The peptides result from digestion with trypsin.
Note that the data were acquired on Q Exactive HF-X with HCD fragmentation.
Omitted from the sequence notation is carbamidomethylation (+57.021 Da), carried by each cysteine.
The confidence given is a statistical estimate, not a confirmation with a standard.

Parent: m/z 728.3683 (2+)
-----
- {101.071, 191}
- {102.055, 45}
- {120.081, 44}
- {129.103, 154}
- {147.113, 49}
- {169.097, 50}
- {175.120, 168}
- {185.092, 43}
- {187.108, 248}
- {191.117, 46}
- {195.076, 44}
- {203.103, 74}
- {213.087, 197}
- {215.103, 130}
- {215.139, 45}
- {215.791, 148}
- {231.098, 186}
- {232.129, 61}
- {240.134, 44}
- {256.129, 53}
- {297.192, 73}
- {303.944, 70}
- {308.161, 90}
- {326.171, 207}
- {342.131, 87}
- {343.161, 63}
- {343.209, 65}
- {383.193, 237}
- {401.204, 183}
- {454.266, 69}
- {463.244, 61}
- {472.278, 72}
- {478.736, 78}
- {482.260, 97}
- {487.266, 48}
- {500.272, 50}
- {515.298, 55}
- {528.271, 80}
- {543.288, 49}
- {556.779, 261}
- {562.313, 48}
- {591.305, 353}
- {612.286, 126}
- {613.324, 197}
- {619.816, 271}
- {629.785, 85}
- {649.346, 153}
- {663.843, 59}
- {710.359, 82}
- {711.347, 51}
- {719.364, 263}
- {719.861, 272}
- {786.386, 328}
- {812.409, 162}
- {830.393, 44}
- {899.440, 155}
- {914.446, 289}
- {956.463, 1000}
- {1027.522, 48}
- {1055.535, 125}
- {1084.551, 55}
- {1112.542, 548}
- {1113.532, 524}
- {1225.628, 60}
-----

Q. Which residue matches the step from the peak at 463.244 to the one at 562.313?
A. That is a gap of 99.069, so it matches valine (V) (residue mass 99.068).

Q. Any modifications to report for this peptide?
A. No, none to report.

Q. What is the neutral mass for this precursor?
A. Taking the proton mass 1.00728 off the m/z and then multiplying by 2 gives 1454.722 Da.

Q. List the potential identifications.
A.
1. ETIGVGSYSVCKR (confident)

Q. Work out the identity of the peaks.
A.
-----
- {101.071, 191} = n/a
- {102.055, 45} = a1+
- {120.081, 44} = n/a
- {129.103, 154} = n/a
- {147.113, 49} = n/a
- {169.097, 50} = internal SV-H2O
- {175.120, 168} = y1+
- {185.092, 43} = n/a
- {187.108, 248} = internal SV
- {191.117, 46} = n/a
- {195.076, 44} = n/a
- {203.103, 74} = a2+
- {213.087, 197} = b2-H2O+
- {215.103, 130} = n/a
- {215.139, 45} = internal TI
- {215.791, 148} = n/a
- {231.098, 186} = b2+
- {232.129, 61} = n/a
- {240.134, 44} = n/a
- {256.129, 53} = n/a
- {297.192, 73} = n/a
- {303.944, 70} = n/a
- {308.161, 90} = n/a
- {326.171, 207} = b3-H2O+
- {342.131, 87} = n/a
- {343.161, 63} = n/a
- {343.209, 65} = n/a
- {383.193, 237} = b4-H2O+
- {401.204, 183} = b4+
- {454.266, 69} = n/a
- {463.244, 61} = y3+
- {472.278, 72} = a5+
- {478.736, 78} = y8++
- {482.260, 97} = b5-H2O+
- {487.266, 48} = n/a
- {500.272, 50} = b5+
- {515.298, 55} = n/a
- {528.271, 80} = y9++
- {543.288, 49} = n/a
- {556.779, 261} = y10++
- {562.313, 48} = y4+
- {591.305, 353} = n/a
- {612.286, 126} = n/a
- {613.324, 197} = y11++
- {619.816, 271} = n/a
- {629.785, 85} = n/a
- {649.346, 153} = y5+
- {663.843, 59} = y12++
- {710.359, 82} = n/a
- {711.347, 51} = n/a
- {719.364, 263} = precursor-H2O++
- {719.861, 272} = precursor-NH3++
- {786.386, 328} = n/a
- {812.409, 162} = y6+
- {830.393, 44} = n/a
- {899.440, 155} = y7+
- {914.446, 289} = n/a
- {956.463, 1000} = y8+
- {1027.522, 48} = n/a
- {1055.535, 125} = y9+
- {1084.551, 55} = n/a
- {1112.542, 548} = y10+
- {1113.532, 524} = n/a
- {1225.628, 60} = y11+
-----
Looks chimeric with: AFGPGLQGGNAGSPAR [z=2] - 343.209 is y3+ | 487.266 is y5+ | 786.386 is y9+ | 914.446 is y10+ | 1027.522 is y11+ | 1084.551 is y12+